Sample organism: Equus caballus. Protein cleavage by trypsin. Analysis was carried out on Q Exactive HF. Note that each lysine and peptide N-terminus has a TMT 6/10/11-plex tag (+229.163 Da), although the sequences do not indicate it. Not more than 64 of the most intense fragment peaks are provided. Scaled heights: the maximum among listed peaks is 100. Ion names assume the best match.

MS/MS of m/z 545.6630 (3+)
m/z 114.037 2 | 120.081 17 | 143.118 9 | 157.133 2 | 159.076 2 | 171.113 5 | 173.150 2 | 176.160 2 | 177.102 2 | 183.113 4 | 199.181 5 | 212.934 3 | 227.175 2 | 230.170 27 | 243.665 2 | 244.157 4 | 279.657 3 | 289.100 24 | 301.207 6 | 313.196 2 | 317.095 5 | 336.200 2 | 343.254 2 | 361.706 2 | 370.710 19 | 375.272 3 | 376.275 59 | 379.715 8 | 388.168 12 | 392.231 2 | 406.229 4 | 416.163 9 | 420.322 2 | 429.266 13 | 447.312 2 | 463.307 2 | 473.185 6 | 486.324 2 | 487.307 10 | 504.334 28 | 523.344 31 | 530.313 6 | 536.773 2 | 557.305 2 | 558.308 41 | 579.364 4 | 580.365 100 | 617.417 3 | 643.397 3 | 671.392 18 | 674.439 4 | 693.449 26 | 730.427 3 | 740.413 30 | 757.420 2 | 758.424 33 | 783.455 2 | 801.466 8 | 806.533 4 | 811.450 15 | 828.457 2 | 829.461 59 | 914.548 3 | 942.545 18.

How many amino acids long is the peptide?
It contains 11 residues.

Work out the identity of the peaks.
y1 +K (376.275); y2 +F (523.344); y3 +G (580.365); y4 +L (693.449); y5 +L (806.533); b1 +A (301.207); b2 +Q (429.266); b3 +E (558.308); b4 +L (671.392); b5 +S (758.424); b6 +A (829.461); b7 +L (942.545); b5-H2O (740.413); b6-H2O (811.450); a3 (530.313); a4 (643.397); a5 (730.427); a6 (801.466); a7 (914.548); int LG-CO (143.118); int SA (159.076); int LG (171.113); int LL-CO (199.181); int LL (227.175); F immonium (120.081); cleaved tag (230.170)

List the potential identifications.
AQELSALLGFK
Probability correct: 99%
Also possible: nothing close

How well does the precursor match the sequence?
Theory gives m/z 545.6676; the error is then -8.4 ppm.

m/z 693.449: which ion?
For m/z 693.449, the assignment is y4: the last 4 residues (LGFK), charge 1+.

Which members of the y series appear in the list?
y1, y2, y3, y4 and y5.